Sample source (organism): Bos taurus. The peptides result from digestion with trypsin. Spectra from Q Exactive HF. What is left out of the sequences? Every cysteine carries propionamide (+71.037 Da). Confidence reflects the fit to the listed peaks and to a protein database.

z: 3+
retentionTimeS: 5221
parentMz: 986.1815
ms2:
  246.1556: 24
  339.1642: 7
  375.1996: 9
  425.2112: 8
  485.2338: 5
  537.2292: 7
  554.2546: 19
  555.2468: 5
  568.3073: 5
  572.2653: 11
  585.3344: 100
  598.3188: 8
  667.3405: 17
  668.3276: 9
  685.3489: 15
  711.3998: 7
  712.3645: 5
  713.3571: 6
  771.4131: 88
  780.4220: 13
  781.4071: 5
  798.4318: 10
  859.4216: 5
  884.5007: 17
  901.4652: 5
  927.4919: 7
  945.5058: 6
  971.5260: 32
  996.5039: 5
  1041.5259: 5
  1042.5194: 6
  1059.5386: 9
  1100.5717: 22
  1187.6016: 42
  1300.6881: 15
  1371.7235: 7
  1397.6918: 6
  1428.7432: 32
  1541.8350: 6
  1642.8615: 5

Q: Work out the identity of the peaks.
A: 246.1556 y2, 375.1996 y3, 585.3344 y5, 771.4131 y6, 884.5007 y7, 971.5260 y8, 1100.5717 y9, 1187.6016 y10, 1300.6881 y11, 1371.7235 y12, 1428.7432 y13, 1541.8350 y14, 1642.8615 y15, 572.2653 b6, 685.3489 b7, 798.4318 b8, 945.5058 b9, 1059.5386 b10, 568.3073 y5-NH3, 425.2112 b5-H2O, 554.2546 b6-H2O, 667.3405 b7-H2O, 668.3276 b7-NH3, 780.4220 b8-H2O, 781.4071 b8-NH3, 927.4919 b9-H2O, 1041.5259 b10-H2O, 1042.5194 b10-NH3, 1397.6918 b14-H2O

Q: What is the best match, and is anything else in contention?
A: SINGAEIIFNPSATIGALSESLWPIEAR - 99%

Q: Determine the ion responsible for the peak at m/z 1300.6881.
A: Peak at m/z 1300.6881, assigned y11: the last 11 residues (LSESLWPIEAR), charge 1+.

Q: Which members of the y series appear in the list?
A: y2, y3, y5, y6, y7, y8, y9, y10, y11, y12, y13, y14 and y15.